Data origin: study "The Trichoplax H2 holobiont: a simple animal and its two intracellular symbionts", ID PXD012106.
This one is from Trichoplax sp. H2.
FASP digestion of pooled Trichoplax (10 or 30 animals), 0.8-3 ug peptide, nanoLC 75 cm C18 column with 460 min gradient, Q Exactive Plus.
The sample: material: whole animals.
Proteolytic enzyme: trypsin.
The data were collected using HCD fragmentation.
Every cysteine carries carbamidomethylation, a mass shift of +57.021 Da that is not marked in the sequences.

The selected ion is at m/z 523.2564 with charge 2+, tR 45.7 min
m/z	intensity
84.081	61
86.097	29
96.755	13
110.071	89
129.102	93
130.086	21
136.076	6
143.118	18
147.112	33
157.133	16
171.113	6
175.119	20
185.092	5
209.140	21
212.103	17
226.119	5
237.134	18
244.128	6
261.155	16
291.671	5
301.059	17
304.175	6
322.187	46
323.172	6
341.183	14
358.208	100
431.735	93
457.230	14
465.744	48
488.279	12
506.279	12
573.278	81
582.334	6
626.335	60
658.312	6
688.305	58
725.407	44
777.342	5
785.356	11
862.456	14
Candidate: DPFRGDPNK
Confidence: 0.99
Calculated monoisotopic mass: 1044.4989 Da | Error: -0.6 ppm | Matched intensity: 49% | Cleavages seen: 5 of 8
Ion assignments: 358.208 y3, 129.102 y1-H2O, 573.278 b5, 84.081 imm K-NH3, 688.305 b6, 465.744 y8^2+, 147.112 y1, 130.086 y1-NH3, 261.155 y2, 457.230 y8-NH3^2+, 341.183 y3-NH3, 785.356 b7, 244.128 y2-NH3, 185.092 a2